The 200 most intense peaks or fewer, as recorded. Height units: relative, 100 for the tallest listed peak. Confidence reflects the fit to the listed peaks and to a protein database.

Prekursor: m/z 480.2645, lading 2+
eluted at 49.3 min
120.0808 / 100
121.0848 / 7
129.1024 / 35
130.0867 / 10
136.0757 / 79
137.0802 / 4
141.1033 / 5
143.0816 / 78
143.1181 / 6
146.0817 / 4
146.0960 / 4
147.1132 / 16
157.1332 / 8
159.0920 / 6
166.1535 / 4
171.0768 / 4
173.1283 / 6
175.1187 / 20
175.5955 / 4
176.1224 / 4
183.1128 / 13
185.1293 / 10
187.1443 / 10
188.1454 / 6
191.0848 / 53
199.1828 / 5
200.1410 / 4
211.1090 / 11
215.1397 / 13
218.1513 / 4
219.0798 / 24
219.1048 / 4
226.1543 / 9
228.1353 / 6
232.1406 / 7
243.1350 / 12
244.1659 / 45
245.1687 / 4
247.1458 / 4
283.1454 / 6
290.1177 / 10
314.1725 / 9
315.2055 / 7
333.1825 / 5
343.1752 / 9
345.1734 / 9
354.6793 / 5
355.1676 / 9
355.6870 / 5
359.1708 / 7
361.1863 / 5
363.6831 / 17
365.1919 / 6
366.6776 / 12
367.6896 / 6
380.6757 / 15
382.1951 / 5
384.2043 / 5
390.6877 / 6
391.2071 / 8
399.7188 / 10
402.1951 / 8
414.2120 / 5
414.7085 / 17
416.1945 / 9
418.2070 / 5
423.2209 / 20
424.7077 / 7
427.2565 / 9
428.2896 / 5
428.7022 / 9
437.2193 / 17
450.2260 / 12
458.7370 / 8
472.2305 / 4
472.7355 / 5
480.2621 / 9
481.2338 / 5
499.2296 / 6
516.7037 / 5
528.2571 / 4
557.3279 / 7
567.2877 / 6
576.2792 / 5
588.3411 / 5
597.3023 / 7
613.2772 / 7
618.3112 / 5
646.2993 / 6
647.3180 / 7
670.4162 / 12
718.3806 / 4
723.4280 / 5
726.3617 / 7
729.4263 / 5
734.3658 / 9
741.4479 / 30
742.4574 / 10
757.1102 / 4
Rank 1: SMALELAPK
Probability correct: 99%
Formula: C42H74N10O13S | Matched intensity: 26% | Backbone bonds with an ion: 7 of 8 | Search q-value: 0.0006 | Neutral mass: 958.514 Da
Assignments:
  129.1024 y1-H2O
  130.0867 y1-NH3
  147.1132 y1
  191.0848 a2
  219.0798 b2
  226.1543 y2-H2O
  244.1659 y2
  245.1687 y2 isotope
  290.1177 b3
  314.1725 internal ALE
  315.2055 y3
  427.2565 internal ALEL
  428.2896 y4
  557.3279 y5
  670.4162 y6
  741.4479 y7
  742.4574 y7 isotope

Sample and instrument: The proteins underwent trypsin digestion. Spectrometer: Q Exactive HF.